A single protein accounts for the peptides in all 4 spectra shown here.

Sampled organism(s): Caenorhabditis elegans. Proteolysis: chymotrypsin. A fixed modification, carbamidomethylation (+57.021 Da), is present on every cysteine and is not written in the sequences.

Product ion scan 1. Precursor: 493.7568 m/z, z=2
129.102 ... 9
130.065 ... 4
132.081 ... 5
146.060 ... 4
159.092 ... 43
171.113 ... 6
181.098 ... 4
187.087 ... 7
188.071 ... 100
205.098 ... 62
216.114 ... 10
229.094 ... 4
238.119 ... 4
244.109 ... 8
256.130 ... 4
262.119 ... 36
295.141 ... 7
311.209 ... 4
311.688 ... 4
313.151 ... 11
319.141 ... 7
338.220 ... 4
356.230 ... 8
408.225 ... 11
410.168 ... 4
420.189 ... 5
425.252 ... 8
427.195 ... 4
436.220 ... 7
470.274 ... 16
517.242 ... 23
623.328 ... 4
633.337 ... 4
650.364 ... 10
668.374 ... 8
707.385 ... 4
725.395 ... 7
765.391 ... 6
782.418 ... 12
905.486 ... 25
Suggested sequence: KLNNPTGGW
Confidence in the match: almost certain, 99%
Explained peaks:
Imm-W	159.092
y1-H2O	187.087
y1	205.098
int NN	229.094
int PTG-H2O	238.119
y2-H2O	244.109
int PTG	256.130
y2	262.119
int NPT-H2O	295.141
int NPT	313.151
y3	319.141
b3-H2O	338.220
b3	356.230
y4	420.189
int NNPT	427.195
b4	470.274
y5	517.242
b6-H2O	650.364
b6	668.374
b7-H2O	707.385
b7	725.395
b8-NH3	765.391
b8	782.418

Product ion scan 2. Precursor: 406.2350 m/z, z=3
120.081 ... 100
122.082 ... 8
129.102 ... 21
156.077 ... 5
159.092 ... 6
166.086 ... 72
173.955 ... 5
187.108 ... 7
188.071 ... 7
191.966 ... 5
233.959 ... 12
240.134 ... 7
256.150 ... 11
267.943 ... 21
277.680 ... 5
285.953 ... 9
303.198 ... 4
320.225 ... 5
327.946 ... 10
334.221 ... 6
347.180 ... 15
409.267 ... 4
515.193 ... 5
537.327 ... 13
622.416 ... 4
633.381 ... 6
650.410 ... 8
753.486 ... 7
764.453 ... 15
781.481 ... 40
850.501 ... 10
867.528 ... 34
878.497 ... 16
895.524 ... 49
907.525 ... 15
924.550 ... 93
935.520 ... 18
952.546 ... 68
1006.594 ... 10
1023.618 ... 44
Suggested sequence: RLRQINNGVF
Confidence in the match: almost certain, 99%
Explained peaks:
Imm-F	120.081
y1	166.086
b4 2+	277.680
b5 2+	334.221
b3-NH3	409.267
b4-NH3	537.327
b5-NH3	650.410
a6	753.486
b6-NH3	764.453
b6	781.481
a7	867.528
b7-NH3	878.497
b7	895.524
a8	924.550
b8-NH3	935.520
b8	952.546

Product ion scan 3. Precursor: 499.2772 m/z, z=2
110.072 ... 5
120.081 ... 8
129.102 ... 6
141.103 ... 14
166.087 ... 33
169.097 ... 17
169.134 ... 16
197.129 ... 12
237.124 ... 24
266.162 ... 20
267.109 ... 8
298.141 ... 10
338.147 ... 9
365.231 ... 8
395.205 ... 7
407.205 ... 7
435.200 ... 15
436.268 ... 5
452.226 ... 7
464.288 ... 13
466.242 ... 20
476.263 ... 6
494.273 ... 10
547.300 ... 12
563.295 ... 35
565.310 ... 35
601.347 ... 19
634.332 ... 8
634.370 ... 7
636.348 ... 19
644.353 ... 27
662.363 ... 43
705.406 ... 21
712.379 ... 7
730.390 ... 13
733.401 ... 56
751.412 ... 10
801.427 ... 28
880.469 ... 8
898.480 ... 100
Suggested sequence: VPAEHKVAF
Confidence in the match: almost certain, 99%
Explained peaks:
Imm-H	110.072
Imm-F	120.081
int PA-CO	141.103
y1	166.087
int PA	169.097
a2	169.134
b2	197.129
y2	237.124
int HK	266.162
int EH	267.109
int PAE	298.141
int AEH	338.147
int HKV	365.231
int EHK	395.205
int PAEH	435.200
int HKVA	436.268
y4	464.288
int AEHK	466.242
int EHKV	494.273
int PAEHK	563.295
y5	601.347
a6	634.370
b6-H2O	644.353
b6	662.363
y6-H2O	712.379
y6	730.390
y7	801.427
y8-H2O	880.469
y8	898.480

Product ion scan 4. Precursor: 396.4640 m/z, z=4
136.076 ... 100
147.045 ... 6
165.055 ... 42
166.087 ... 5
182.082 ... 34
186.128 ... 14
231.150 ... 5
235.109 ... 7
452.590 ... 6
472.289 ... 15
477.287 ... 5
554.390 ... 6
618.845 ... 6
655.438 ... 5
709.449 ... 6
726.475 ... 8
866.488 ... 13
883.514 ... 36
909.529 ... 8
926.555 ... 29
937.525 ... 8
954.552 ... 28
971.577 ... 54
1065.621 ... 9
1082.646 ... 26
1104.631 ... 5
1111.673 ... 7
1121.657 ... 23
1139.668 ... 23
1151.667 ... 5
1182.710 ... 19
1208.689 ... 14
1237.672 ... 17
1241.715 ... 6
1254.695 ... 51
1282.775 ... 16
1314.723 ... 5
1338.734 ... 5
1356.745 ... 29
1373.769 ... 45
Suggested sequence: RLKREAEAKGDFY
Confidence in the match: almost certain, 99%
Explained peaks:
Imm-Y	136.076
y1	182.082
b4	554.390
b11-H2O 2+	618.845
b7-NH3	866.488
b7	883.514
a8	926.555
b8-NH3	937.525
b8	954.552
b9-NH3	1065.621
b9	1082.646
a10	1111.673
b10-H2O	1121.657
b10	1139.668
b11-NH3	1237.672
b11	1254.695

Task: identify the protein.
Large ribosomal subunit protein uL30 (rpl-7, O01802).

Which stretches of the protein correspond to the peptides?
RLKREAEAKGDFY (66-78), VPAEHKVAF (79-87), RLRQINNGVF (109-118), KLNNPTGGW (208-216).

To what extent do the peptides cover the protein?
The coverage comes to 41 of 244 residues, or 17%.